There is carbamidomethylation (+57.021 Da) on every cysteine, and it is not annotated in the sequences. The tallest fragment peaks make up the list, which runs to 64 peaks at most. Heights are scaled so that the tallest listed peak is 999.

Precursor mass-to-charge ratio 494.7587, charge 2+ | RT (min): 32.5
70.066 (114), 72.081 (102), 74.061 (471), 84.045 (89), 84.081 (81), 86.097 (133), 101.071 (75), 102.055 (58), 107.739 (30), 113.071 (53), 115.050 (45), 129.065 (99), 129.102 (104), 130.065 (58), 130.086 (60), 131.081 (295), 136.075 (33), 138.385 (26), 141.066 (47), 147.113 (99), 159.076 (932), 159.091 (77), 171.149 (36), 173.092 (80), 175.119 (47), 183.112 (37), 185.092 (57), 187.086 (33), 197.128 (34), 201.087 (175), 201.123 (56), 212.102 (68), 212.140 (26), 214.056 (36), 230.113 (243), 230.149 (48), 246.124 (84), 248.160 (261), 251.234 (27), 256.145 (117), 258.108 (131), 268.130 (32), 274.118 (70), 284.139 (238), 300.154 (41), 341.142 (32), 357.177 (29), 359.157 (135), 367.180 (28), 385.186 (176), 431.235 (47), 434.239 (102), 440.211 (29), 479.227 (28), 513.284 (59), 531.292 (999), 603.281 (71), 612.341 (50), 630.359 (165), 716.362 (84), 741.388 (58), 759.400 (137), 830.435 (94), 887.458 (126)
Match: TGAEVPWTK (prob. 0.99)
Modified residues: none; Formula: C45H69N11O14; Mass error: +0.3 ppm; Explained intensity: 84%; Bond coverage: 8 of 8; Protein's organism: Aspergillus brasiliensis; Neutral mass: 987.503 Da; Order taken from the database: none
Labelled peaks: 531.292 -> y4, 159.076 -> b2, 74.061 -> a1, 131.081 -> a2, 248.160 -> y2, 230.113 -> b3, 284.139 -> PW internal, 385.186 -> PWT internal, 201.087 -> AE internal, 630.359 -> y5, 759.400 -> y6, 359.157 -> b4, 258.108 -> GAE internal, 887.458 -> y8, 256.145 -> PW-CO internal, 70.066 -> Imm-P, 129.102 -> y1-H2O, 434.239 -> y3, 72.081 -> Imm-V, 129.065 -> GA internal, 147.113 -> y1, 830.435 -> y7, 84.045 -> Imm-E-H2O, 84.081 -> Imm-K-NH3, 173.092 -> AE-CO internal, 159.091 -> Imm-W, 101.071 -> GA-CO internal, 212.102 -> b3-H2O, 130.086 -> y1-NH3, 513.284 -> y4-H2O, 102.055 -> Imm-E, 741.388 -> y6-H2O, 230.149 -> y2-H2O, 141.066 -> b2-H2O, 300.154 -> AEV internal, 197.128 -> VP internal, 341.142 -> b4-H2O, 440.211 -> b5-H2O, 357.177 -> GAEV internal

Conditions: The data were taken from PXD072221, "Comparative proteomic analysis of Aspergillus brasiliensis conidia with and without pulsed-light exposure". The sample analysed here came from Aspergillus brasiliensis CBS 101740. The sample: strain: CBS 101740; material: conidia; treatment: pulsed light; dose: 1.24 J/cm2. Protease for the digest: trypsin. Spectrometer: Q Exactive HF.